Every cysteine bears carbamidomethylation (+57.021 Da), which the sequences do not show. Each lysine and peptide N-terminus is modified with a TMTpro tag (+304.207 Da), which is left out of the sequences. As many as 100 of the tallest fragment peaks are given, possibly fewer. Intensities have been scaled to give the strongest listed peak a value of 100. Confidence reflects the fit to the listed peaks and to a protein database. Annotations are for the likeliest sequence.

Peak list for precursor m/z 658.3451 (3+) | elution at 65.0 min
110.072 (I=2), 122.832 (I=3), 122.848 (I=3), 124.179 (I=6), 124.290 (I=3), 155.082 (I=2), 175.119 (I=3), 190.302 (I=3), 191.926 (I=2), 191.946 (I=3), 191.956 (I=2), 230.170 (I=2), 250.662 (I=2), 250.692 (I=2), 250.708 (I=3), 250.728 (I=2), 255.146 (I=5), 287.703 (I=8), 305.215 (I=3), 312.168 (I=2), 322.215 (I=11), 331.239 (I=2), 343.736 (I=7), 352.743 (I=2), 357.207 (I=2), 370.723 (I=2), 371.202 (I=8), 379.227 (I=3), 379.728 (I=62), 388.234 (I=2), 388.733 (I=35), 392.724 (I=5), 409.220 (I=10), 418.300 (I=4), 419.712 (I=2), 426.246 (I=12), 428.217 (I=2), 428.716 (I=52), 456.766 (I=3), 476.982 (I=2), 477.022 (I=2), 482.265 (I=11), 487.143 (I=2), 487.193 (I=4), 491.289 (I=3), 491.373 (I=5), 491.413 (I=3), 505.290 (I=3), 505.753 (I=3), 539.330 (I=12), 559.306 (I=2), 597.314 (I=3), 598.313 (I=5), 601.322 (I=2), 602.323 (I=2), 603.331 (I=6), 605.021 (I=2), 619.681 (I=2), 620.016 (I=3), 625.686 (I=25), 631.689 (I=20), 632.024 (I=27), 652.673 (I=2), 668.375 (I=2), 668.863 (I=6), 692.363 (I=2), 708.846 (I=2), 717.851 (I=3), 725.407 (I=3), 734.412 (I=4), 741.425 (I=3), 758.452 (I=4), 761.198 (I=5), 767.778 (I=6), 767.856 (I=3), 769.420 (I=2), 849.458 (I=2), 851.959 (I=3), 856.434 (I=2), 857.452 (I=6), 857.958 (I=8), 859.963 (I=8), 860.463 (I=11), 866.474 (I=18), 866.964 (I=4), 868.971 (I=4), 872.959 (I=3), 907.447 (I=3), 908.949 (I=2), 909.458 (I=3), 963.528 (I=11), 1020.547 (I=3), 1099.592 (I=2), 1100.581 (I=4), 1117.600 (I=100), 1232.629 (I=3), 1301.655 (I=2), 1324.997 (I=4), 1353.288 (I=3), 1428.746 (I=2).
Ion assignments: 175.12: y1, 426.25: y4, 539.33: y5, 668.38: y6, 769.42: y7, 866.47: y8, 963.53: y9, 482.27: y9(2+), 1020.55: y10, 1117.60: y11, 559.31: y11(2+), 1232.63: y12, 418.30: b1, 287.70: b2(2+), 371.20: b3(2+), 856.43: b4, 428.72: b4(2+), 505.75: b6(2+), 717.85: b10(2+), 255.15: y2-NH3, 312.17: y3-NH3, 409.22: y4-NH3, 1099.59: y11-H2O, 1100.58: y11-NH3, 1301.66: y13-H3PO4, 322.22: b3-H3PO4(2+), 758.45: b4-H3PO4, 379.73: b4-H3PO4(2+), 419.71: b4-H2O(2+), 456.77: b6-H3PO4(2+), 505.29: b7-H3PO4(2+), 668.86: b10-H3PO4(2+), 708.85: b10-H2O(2+), 725.41: b11-H3PO4(2+), 625.69: p-H3PO4(3+), 652.67: p-NH3(3+), 155.08: int. PG, 305.22: whole tag
Candidates:
#1 LRS(+79.97)DPGPPTEIPGPR - 99%
Calculated mass: 1972.0104 Da | Error: +1.6 ppm | Source protein: FYVE, RhoGEF and PH domain-containing protein 1 (Fgd1, P52734) | Position in protein: 133-147 | Precursor neutral mass: 1972.013 Da

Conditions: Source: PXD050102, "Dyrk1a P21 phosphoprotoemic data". Sample: Mus musculus. Proteolysis was carried out with trypsin. MS2 spectra: HCD, acquired on Orbitrap Fusion.